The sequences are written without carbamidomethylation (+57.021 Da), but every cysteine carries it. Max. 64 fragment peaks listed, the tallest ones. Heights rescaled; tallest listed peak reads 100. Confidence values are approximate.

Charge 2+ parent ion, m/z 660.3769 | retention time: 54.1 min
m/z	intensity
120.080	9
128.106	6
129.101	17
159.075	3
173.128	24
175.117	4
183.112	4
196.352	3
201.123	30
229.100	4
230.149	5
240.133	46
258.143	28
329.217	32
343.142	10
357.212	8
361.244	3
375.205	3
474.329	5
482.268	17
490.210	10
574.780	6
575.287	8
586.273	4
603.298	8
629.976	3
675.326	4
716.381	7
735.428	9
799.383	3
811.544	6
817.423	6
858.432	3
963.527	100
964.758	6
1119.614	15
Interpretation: VTGVPMNFLLTK
Reliability: 90%
Modified residues: none; Chemical formula: C61H102N14O16S; Monoisotopic mass: 1318.7319 Da; Error: +5.6 ppm; Explained intensity: 84%; From protein: DNA polymerase delta catalytic subunit (F10C2.4, P90829); Taxon: Caenorhabditis elegans
Marked peaks:
120.08: imm F
129.10: y_1-18
159.08: TG internal
173.13: a_2
183.11: b_2-18
201.12: b_2
229.10: PM internal
230.15: a_3
240.13: b_3-18
258.14: b_3
329.22: a_4
343.14: PMN internal
357.21: b_4
361.24: y_3
474.33: y_4
482.27: y_8^2+
490.21: PMNF internal
716.38: PMNFLL internal
735.43: y_6
963.53: y_8
1119.61: y_10

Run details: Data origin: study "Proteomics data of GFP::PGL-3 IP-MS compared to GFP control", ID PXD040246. Organism: Caenorhabditis elegans. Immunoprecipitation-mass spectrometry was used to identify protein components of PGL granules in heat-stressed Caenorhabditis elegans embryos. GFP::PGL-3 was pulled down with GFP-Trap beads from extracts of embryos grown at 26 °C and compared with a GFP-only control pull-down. Conditions of this sample: material: embryos; treatment: heat stress (26 °C); extract: GFP-Trap immunoprecipitation. Digestion was done with trypsin. Peptides were fragmented with HCD and the spectra were recorded on Orbitrap Exploris 480.